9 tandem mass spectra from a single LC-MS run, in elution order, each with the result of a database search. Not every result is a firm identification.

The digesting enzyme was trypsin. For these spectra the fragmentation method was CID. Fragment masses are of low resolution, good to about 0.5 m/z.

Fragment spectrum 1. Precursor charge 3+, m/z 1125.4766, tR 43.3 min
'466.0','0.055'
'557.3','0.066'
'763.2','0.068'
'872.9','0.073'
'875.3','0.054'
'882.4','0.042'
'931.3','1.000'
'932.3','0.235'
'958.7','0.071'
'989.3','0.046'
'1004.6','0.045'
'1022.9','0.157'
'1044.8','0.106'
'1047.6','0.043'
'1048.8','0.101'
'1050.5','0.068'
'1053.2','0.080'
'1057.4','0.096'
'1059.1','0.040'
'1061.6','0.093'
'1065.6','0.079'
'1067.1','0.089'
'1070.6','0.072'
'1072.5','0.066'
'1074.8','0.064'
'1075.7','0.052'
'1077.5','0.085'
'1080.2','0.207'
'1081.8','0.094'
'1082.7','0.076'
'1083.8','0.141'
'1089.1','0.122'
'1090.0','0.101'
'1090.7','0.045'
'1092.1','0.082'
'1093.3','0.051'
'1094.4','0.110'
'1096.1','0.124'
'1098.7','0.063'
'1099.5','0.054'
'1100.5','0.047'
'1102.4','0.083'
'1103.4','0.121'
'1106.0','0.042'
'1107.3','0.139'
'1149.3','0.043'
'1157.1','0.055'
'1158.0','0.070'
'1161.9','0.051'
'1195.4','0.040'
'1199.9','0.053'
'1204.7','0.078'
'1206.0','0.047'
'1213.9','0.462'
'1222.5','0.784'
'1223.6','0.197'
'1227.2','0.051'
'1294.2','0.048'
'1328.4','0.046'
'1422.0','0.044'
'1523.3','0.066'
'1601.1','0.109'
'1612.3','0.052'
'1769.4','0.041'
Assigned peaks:
  763.2 y7
  931.3 y9 +PA
  872.9 y17^2+
  1072.5 b21^2+
  1222.5 b24^2+ +DAI
  1022.9 y20-NH3^2+ or y20-H2O^2+
Potential peptides: {"EAEGEGNTGSDHQSTELDGTQDAIPAGDESEAR isolated at M+1": "weak"}

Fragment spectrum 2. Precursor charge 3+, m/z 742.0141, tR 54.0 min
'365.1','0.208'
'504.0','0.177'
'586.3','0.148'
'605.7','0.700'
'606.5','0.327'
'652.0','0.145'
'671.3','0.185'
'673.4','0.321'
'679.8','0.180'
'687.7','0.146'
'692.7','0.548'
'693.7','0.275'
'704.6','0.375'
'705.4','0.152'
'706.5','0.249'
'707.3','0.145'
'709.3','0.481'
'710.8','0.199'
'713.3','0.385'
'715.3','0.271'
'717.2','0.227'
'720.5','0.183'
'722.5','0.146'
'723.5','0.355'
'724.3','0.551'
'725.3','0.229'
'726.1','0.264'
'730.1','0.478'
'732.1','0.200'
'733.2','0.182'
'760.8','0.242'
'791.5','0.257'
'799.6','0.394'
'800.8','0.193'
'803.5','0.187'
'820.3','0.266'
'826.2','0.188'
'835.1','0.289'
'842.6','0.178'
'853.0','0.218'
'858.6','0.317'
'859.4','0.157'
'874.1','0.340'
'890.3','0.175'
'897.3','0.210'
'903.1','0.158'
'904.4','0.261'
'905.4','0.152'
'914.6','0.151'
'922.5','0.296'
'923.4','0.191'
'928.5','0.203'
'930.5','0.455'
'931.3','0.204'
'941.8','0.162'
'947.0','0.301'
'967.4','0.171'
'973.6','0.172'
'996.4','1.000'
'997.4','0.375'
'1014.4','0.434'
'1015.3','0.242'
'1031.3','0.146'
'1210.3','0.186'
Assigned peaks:
  365.1 y3 +SCR
  897.3 y8
  605.7 y11^2+ +PSE
  799.6 y15^2+
  835.1 y16^2+ +A
  1014.4 b11
  874.1 b18^2+
  930.5 b19^2+ +I
  1015.3 b11 13C
Potential peptides: {"VTAVNAAGNSEPSEASNFISCR": "strong"}

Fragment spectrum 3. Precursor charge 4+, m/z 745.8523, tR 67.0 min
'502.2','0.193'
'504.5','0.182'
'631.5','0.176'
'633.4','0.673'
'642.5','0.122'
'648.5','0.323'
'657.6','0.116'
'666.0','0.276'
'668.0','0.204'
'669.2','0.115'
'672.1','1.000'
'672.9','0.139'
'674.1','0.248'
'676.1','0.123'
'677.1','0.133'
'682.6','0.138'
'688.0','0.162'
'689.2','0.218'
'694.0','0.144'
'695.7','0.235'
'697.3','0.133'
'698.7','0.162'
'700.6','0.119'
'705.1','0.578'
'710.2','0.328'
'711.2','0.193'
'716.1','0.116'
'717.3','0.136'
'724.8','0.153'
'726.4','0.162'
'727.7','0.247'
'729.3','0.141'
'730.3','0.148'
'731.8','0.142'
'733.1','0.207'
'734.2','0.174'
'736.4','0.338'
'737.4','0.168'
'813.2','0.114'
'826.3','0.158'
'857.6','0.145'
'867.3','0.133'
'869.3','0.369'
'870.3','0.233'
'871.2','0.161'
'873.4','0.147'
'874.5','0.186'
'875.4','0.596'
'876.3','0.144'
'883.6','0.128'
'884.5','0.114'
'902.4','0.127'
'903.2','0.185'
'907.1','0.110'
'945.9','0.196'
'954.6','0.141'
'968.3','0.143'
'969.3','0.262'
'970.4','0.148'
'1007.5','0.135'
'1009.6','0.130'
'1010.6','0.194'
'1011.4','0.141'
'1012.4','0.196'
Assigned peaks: nothing assigned
Potential peptides: unassigned

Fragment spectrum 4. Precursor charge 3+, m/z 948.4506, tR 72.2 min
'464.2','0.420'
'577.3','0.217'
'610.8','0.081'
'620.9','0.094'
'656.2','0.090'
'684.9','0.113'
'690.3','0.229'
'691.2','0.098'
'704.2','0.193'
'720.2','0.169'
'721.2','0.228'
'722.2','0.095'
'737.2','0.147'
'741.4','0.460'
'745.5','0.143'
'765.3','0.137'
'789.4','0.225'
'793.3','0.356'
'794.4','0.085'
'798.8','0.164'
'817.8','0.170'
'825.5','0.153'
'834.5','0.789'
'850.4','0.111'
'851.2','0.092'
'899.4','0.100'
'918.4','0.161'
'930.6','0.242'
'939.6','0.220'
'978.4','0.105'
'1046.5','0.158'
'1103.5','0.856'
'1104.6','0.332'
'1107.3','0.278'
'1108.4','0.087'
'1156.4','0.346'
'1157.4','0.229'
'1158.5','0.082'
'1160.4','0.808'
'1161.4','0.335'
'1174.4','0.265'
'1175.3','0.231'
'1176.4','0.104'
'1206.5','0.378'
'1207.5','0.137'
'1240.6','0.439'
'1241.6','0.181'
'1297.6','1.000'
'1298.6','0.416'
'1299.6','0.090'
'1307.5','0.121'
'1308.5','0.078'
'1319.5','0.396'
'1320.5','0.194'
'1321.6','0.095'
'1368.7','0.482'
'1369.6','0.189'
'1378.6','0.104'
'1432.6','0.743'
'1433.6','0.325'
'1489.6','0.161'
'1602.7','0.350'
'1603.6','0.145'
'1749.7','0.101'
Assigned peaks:
  765.3 y8
  1206.5 y13
  1107.3 y21^2+
  690.3 y7-H2O
  1489.6 b12-H2O
  1749.7 b14-H2O
  691.2 y7-H2O 13C
  1207.5 y13 13C
Potential peptides: {"MAYYTSRMQFPMEMAAAPGRPGPPGK isolated at M+1": "weak"}

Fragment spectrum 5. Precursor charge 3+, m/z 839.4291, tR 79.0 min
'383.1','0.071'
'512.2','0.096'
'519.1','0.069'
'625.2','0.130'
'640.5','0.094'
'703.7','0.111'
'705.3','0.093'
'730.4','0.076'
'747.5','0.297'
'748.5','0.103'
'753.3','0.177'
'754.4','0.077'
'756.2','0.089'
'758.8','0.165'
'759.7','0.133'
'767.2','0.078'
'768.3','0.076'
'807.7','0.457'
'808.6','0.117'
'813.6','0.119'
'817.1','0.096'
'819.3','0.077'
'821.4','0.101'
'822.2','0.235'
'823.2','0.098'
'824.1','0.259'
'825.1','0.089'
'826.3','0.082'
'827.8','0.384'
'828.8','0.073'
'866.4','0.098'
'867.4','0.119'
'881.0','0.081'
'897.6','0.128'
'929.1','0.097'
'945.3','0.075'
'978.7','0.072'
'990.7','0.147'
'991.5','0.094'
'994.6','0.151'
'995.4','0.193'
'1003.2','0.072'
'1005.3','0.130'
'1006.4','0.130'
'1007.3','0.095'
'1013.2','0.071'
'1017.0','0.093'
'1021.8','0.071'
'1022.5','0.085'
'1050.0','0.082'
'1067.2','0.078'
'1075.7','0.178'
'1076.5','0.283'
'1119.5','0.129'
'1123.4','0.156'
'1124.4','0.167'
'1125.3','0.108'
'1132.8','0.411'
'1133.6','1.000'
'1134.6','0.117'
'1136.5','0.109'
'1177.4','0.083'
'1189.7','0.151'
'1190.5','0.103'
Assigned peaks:
  383.1 y3 +HAR
  512.2 y4 +E
  625.2 y5 +L
  753.3 y6 +Q
  866.4 y7 +L
  995.4 y8 +E
  1123.4 y9 +Q
  994.6 y16^2+
  1076.5 y17^2+ +Y
  1132.8 y18^2+ +N
  1189.7 y19^2+ +L
  640.5 b10^2+
  756.2 b6 or y12^2+
  754.4 y6 13C
Potential peptides: {"HLNYVEFTQFLQELQLEHAR isolated at M+1": "weak", "HLNYVEFTQFLQ[Deamidated]ELQLEHAR": "very weak"}

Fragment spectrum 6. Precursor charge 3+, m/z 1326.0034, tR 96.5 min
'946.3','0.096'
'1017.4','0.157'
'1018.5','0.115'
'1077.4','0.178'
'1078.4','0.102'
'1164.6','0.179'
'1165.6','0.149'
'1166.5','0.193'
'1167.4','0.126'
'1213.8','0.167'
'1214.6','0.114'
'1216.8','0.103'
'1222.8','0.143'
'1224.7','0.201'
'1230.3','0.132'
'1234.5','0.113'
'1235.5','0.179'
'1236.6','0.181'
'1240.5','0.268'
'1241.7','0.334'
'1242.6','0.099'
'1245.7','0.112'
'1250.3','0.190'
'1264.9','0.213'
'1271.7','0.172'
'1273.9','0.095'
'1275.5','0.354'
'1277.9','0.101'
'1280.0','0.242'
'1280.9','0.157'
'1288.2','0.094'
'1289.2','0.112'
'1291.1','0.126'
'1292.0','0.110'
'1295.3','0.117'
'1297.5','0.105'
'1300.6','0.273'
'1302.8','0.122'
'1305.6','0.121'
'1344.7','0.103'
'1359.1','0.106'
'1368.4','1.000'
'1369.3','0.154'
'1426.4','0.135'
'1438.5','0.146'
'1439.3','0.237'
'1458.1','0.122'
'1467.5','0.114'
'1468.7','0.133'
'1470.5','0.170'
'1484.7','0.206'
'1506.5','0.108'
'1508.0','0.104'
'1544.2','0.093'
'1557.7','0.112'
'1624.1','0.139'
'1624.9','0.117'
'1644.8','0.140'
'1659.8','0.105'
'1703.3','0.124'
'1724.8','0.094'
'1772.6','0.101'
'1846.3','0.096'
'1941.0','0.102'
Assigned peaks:
  1077.4 y9
  1305.6 y11 +DL
  1234.5 y22^2+
  1291.1 y23^2+ +I
  1368.4 y25^2+ +GP
  1467.5 y27^2+ +VV
  1624.1 y30^2+ +PSE
  1240.5 b13
  1297.5 b14 +G
  1078.4 y9 13C
Potential peptides: {"NAVGSVSNPSEVVGPITC[Carbamidomethyl]IDSYGGPVIDLPLEYTEVVK isolated at M+1": "weak"}

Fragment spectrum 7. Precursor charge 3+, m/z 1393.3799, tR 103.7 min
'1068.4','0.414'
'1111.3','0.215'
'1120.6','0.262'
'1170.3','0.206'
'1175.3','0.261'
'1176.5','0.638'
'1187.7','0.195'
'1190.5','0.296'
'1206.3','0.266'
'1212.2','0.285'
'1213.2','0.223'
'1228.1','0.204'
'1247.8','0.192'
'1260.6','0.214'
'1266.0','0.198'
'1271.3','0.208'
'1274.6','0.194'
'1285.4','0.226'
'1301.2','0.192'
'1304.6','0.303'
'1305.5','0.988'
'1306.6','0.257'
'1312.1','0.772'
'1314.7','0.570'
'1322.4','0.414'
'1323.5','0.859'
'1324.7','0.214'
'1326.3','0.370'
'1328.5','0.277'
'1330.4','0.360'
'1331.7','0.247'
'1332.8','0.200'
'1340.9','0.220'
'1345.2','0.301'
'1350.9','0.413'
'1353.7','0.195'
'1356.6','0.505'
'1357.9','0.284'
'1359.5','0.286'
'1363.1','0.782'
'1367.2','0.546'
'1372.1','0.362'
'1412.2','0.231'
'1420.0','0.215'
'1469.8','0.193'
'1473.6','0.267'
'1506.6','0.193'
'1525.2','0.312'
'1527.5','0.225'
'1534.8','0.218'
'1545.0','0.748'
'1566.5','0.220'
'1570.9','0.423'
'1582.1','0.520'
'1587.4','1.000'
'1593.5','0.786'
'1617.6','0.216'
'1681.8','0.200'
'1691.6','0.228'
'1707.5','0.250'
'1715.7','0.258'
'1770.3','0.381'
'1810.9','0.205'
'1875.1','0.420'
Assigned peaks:
  1176.5 y10
  1304.6 y11 +K
  1617.6 y27^2+
  1212.2 y31^3+
  1875.1 y32^2+ +D
  1312.1 b34^3+ or y34^3+
Potential peptides: {"MLLADQGQSWKEEVVTIDTWMQGLLKPTC[Carbamidomethyl]LYGQLPK isolated at M+1": "weak"}

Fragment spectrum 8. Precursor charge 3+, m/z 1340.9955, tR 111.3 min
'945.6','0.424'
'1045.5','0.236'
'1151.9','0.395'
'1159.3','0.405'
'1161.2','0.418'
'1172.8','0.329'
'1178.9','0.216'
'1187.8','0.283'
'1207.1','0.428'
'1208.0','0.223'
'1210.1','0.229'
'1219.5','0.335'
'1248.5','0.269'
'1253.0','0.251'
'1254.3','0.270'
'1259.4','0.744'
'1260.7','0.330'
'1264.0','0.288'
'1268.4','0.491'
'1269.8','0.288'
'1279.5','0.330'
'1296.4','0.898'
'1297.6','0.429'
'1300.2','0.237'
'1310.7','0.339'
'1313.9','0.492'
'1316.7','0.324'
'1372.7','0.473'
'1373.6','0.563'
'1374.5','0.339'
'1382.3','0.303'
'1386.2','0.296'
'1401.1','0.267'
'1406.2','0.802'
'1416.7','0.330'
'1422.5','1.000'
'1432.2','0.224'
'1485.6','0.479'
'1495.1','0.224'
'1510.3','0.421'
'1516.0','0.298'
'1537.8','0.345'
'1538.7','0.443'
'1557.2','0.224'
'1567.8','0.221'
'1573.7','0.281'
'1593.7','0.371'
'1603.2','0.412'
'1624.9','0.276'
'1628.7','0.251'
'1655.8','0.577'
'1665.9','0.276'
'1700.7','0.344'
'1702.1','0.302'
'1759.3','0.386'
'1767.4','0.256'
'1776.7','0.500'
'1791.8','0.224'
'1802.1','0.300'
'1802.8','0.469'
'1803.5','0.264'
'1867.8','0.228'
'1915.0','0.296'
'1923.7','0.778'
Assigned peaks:
  945.6 y8
  1259.4 y11 +TNV
  1372.7 y12 +I
  1485.6 y13 +L
  1700.7 y15 +QS
  1172.8 y21^2+
  1624.9 y29^2+
  1219.5 b11
  1161.2 b21^2+
  1268.4 b23^2+ +QS
  1432.2 b26^2+ +LIT
  1538.7 b28^2+ +NV
  1603.2 b29^2+ +E
  1767.4 b32^2+ +SQL
  1802.8 b33^2+ +A
  1867.8 b34^2+ +E
  1923.7 b35^2+ +I
  1915.0 b35-H2O^2+
Potential peptides: {"DSLENTLTESEAHYSSQ[Deamidated]LSQVQSLITNVESQLAEIR": "very weak", "DSLENTLTESEAHYSSQLSQVQSLITN[Deamidated]VESQLAEIR": "very weak", "DSLENTLTESEAHYSSQLSQ[Deamidated]VQSLITNVESQLAEIR": "very weak", "DSLEN[Deamidated]TLTESEAHYSSQLSQVQSLITNVESQLAEIR": "very weak"}

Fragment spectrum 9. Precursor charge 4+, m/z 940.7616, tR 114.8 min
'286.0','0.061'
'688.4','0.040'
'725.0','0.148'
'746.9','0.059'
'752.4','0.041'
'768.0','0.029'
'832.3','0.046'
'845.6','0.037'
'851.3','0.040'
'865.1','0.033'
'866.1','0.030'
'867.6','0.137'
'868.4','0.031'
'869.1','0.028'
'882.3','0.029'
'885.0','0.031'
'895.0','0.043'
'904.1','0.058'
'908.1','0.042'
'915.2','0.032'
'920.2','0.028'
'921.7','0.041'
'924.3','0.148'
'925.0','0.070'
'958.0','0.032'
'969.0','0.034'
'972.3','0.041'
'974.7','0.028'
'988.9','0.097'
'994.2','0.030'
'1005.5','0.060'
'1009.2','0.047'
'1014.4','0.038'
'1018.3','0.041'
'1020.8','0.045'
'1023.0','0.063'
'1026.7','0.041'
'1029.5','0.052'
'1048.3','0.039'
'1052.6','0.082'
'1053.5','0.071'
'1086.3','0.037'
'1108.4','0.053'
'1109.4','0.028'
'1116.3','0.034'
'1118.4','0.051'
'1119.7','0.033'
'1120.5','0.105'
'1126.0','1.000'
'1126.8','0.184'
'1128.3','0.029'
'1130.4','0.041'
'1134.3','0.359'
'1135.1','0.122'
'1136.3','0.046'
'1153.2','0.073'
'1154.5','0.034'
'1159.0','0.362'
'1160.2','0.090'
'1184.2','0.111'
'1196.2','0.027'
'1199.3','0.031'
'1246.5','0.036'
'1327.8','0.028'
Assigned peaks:
  725.0 y13^2+
  867.6 y15^2+ +WV
  924.3 y16^2+ +I
  988.9 y17^2+ +E
  1052.6 y18^2+ +Q
  1134.3 y19^2+ +Y
  1126.0 y28^3+
  1159.0 y29^3+ +V
  286.0 b2 +VW
Potential peptides: {"VWVPMKPYYTQVYQEIWVGVGLMSLIVYKIR isolated at M+1": "strong"}